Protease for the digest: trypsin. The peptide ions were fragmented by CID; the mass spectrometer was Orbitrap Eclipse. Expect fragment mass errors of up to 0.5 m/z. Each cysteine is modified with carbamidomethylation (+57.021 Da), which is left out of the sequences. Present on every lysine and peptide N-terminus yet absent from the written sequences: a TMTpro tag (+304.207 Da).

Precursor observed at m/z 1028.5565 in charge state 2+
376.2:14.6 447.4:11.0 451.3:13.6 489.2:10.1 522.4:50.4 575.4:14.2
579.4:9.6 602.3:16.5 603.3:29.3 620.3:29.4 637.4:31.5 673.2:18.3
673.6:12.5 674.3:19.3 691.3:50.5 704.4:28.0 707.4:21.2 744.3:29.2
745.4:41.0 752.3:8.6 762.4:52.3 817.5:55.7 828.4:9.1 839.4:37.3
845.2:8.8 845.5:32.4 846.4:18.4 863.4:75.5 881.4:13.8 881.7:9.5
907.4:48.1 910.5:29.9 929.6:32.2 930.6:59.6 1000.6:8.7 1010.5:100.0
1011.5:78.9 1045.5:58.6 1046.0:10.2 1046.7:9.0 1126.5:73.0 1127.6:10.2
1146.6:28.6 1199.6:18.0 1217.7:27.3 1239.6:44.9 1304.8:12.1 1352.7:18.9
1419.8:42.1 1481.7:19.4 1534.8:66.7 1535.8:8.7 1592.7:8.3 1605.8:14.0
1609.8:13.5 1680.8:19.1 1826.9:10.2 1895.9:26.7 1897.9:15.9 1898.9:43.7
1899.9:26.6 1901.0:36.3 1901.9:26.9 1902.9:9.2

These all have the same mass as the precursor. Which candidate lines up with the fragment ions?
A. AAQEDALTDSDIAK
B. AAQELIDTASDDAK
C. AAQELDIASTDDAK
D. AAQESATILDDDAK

B, which is AAQELIDTASDDAK.

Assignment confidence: very strong
Peak labels: 376.2 b1; 447.4 b2; 451.3 y1; 522.4 y2; 575.4 b3; 620.3 y9^2+ or y3-NH3; 637.4 y3; 704.4 b4; 752.3 y4; 817.5 b5; 839.4 y5; 910.5 y6; 930.6 b6; 1011.5 y7; 1045.5 b7; 1126.5 y8; 1127.6 y8 M+1; 1146.6 b8; 1199.6 b9-H2O; 1217.7 b9; 1239.6 y9; 1304.8 b10; 1352.7 y10; 1419.8 b11; 1481.7 y11; 1534.8 b12; 1535.8 b12 M+1; 1592.7 y12-NH3; 1605.8 b13; 1609.8 y12; 1680.8 y13